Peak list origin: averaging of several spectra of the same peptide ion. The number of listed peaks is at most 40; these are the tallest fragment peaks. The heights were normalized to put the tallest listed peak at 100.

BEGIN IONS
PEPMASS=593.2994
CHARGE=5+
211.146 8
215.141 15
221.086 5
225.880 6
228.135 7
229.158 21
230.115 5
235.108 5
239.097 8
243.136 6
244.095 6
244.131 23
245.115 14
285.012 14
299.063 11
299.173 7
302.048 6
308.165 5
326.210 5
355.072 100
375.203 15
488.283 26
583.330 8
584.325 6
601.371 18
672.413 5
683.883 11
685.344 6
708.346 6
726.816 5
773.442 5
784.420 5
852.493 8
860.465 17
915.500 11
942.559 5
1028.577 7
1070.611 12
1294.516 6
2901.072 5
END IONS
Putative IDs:
  AADTEDEAKFSEWVELLLDQALLAER (90%)
Theoretical neutral mass: 2961.4607 Da
Backbone bonds with an ion: 6 of 25
Taxon: Escherichia coli
Residues whose order the peaks leave open: A1-L17, D19-Q20, A24-R26
Labelled peaks: 488.283 is y4 | 601.371 is y5 | 375.203 is y3 | 683.883 is y12-17^2 | 915.500 is y8 | 1028.577 is y9 | 672.413 is y6 | 230.115 is a3

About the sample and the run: organism=Escherichia coli. Spectra were acquired by HCD fragmentation.